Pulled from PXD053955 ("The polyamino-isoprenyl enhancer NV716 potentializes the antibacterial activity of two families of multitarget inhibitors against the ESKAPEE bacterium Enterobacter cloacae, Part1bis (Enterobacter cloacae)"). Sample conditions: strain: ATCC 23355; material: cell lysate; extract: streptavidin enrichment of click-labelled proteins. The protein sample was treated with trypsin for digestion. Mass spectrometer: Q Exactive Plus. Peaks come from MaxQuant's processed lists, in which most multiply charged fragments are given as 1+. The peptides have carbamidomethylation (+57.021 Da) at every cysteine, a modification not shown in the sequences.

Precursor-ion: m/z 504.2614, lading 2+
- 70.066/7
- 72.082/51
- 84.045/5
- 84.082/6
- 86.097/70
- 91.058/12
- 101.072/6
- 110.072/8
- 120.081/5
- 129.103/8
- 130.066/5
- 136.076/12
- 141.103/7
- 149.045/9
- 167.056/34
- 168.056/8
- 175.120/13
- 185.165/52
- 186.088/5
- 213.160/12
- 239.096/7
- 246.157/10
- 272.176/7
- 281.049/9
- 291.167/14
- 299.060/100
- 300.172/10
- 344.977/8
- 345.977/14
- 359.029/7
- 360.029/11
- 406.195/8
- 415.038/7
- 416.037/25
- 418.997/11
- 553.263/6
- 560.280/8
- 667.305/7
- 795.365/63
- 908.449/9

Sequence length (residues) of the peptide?
10 residues.

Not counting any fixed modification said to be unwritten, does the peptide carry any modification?
Modifications to report: none.

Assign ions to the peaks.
{"72.082": "imm(V)", "84.082": "imm(K-NH3)", "86.097": "imm(L/I)", "120.081": "imm(F)", "129.103": "y1-H2O", "185.165": "a2", "186.088": "int(AN)", "213.160": "b2", "291.167": "y3", "406.195": "y4", "553.263": "y5", "667.305": "y6", "795.365": "y8", "908.449": "y9"}

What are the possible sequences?
  VLGANFDGSK	confident, 99%